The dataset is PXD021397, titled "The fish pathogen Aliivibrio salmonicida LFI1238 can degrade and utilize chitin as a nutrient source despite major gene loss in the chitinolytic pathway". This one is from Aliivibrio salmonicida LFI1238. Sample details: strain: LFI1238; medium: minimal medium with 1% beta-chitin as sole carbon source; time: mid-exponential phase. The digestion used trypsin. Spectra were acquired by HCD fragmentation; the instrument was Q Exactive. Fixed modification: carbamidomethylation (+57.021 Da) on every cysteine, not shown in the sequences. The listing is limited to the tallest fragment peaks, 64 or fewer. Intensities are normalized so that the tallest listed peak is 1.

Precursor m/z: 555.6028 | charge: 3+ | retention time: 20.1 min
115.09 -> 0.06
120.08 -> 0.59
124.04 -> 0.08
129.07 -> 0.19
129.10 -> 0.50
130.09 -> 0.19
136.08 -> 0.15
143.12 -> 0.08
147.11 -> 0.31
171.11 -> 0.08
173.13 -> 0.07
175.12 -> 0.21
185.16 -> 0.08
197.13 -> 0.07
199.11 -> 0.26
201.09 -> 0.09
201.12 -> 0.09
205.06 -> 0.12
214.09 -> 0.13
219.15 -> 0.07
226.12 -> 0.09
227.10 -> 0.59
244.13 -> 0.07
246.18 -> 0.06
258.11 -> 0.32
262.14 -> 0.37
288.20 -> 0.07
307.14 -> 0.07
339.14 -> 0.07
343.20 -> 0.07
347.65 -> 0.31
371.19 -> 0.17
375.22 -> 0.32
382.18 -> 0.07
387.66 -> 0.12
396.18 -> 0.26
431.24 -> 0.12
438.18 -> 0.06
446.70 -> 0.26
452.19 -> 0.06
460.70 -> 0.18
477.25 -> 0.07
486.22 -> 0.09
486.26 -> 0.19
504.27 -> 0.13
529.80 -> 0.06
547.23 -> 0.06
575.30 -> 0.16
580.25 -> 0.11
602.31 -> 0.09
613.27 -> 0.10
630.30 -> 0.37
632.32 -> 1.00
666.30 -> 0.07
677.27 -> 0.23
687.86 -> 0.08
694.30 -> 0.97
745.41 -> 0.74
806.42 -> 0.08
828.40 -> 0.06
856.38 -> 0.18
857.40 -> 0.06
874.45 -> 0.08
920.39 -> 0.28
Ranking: {"FM(ox)RENPEIGAELDK": "secure, 99%"}
PTMs: oxidation on M2 | Formula: C71H113N19O25S | Theoretical neutral mass: 1663.7876 Da | Mass error: -0.6 ppm | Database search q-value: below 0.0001 | Protein match: Protein RecA (recA, B6ENH8) | Neutral mass: 1663.787 Da | Order not shown by the fragments: F1-E4
Fragment annotation: 632.32 y6; 694.30 b5; 745.41 y7; 120.08 imm F; 227.10 internal PE; 129.10 y1-H2O; 262.14 y2; 630.30 b5-CH4SO; 375.22 y3; 258.11 internal GAE; 347.65 b5++; 147.11 y1; 920.39 b7; 199.11 internal PE-CO; 396.18 b6++; 677.27 b5-NH3; 486.26 y9++; 129.07 internal GA; 130.09 y1-NH3; 460.70 b7++; 371.19 internal EIGA; 575.30 y5; 504.27 y4; 387.66 b6-NH3++; 580.25 b4; 201.09 internal AE; 143.12 internal IG-CO; 171.11 internal IG; 874.45 y8; 477.25 y9-H2O++; 666.30 a5; 339.14 b5-NH3++; 244.13 y2-H2O; 452.19 b7-NH3++; 547.23 internal M(ox)REN